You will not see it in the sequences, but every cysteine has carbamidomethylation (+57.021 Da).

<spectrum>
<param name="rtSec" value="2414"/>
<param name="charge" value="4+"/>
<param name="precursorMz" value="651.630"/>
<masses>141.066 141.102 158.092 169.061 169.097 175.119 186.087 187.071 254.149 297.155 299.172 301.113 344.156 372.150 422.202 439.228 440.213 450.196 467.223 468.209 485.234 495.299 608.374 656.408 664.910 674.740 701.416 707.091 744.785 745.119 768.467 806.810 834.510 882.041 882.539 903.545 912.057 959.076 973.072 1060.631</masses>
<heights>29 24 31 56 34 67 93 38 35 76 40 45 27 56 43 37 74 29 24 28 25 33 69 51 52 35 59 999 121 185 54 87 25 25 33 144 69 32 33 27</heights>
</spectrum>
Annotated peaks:
  175.119 y1+
  656.408 y6+
  664.910 y12++
  912.057 y17++
  608.374 y17+++
  674.740 y19+++
  707.091 y20+++
  744.785 y21+++
  768.467 y22+++
  806.810 y23+++
  186.087 b2+
  301.113 b3+
  372.150 b4+
  485.234 b5+
  495.299 y9-NH3++
  903.545 y17-NH3++
  169.061 b2-NH3+
  467.223 b5-H2O+
  468.209 b5-NH3+
  158.092 a2+
  344.156 a4+
  141.102 internal PA-CO
  169.097 internal PA
  187.071 internal N(deam)A
  297.155 internal PAQ
  745.119 y21+++ M+1
Likeliest peptide: GQN(deam)ALPAQPAGLRPPKPPRPASLLR
Confidence: fairly high
Runners-up: GQ(deam)NALPAQPAGLRPPKPPRPASLLR [very low]
The fragments leave the site open.
Modifications: deamidation on N3; Calculated mass: 2602.4820 Da; Share of listed intensity explained: 83%; Source protein: DnaJ homolog subfamily B member 6 (DNAJB6, O75190); Precursor neutral mass: 2602.491 Da

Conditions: Material from Homo sapiens was analysed. Protein digestion was performed with trypsin. The data were collected using HCD fragmentation.